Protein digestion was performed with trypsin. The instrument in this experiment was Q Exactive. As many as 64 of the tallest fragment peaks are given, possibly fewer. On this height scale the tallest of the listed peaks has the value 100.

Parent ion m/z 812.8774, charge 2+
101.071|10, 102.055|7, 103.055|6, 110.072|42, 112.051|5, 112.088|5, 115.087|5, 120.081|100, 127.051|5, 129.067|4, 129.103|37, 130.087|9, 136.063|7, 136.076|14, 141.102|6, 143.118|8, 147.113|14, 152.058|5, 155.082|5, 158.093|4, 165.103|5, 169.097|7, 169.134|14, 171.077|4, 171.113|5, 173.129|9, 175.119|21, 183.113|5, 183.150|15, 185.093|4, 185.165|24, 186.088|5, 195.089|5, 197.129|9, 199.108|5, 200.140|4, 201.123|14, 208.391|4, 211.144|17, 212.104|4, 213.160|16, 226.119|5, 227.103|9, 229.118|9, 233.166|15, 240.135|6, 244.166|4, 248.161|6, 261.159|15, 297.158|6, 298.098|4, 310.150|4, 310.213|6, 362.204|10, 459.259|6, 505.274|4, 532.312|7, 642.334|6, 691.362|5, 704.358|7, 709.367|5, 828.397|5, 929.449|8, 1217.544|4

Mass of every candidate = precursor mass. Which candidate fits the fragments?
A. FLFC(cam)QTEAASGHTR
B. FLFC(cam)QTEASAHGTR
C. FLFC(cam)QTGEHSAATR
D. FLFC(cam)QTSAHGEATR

Candidate C: FLFC(cam)QTGEHSAATR.

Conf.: 0.99
Identified fragments: 120.081 (imm. F), 110.072 (imm. H), 175.119 (y1), 261.159 (b2), 233.166 (a2), 101.071 (imm. Q), 929.449 (y9), 102.055 (imm. E), 642.334 (y6), 828.397 (y8), 112.088 (imm. R-NH3), 158.093 (y1-NH3), 505.274 (y5), 1217.544 (y11)